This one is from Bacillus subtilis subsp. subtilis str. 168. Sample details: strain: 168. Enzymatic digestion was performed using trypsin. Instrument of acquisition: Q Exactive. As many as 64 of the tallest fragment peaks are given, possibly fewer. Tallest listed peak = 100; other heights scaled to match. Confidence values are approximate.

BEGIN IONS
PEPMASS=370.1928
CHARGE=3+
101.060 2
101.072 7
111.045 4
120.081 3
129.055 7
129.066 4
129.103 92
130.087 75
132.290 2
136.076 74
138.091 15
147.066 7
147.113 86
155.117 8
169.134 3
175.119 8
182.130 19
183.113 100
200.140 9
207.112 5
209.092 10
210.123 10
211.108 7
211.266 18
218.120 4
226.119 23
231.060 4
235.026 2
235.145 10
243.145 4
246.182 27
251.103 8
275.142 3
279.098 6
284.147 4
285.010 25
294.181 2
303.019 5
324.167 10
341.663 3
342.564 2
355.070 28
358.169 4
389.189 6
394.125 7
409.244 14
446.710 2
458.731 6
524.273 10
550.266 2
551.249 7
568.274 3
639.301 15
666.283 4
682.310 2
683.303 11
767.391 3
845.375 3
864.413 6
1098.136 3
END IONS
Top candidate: QVNKDDYVK (99%)
Calculated monoisotopic mass: 1107.5560 Da
Precursor mass error: +0.5 ppm
Matched intensity: 58%
Backbone bonds with an ion: 6 of 8
From protein: Bifunctional protein GlmU (glmU, P14192)
Species: Bacillus subtilis
Observed mass: 1107.557 Da
Interpreted peaks: [(101.072, "a1"), (129.103, "y1-H2O"), (130.087, "y1-NH3"), (136.076, "immonium Y"), (147.113, "y1"), (200.140, "a2"), (210.123, "b2-H2O"), (211.108, "b2-NH3"), (231.060, "internal DD"), (243.145, "internal NK"), (246.182, "y2"), (251.103, "internal DY-CO"), (279.098, "internal DY"), (284.147, "b5-H2O^2"), (324.167, "b3-H2O"), (341.663, "b6-H2O^2"), (394.125, "internal DDY"), (409.244, "y3"), (524.273, "y4"), (568.274, "b5-NH3"), (639.301, "y5"), (682.310, "b6-H2O"), (683.303, "b6-NH3"), (767.391, "y6"), (845.375, "b7-H2O"), (864.413, "y7-NH3")]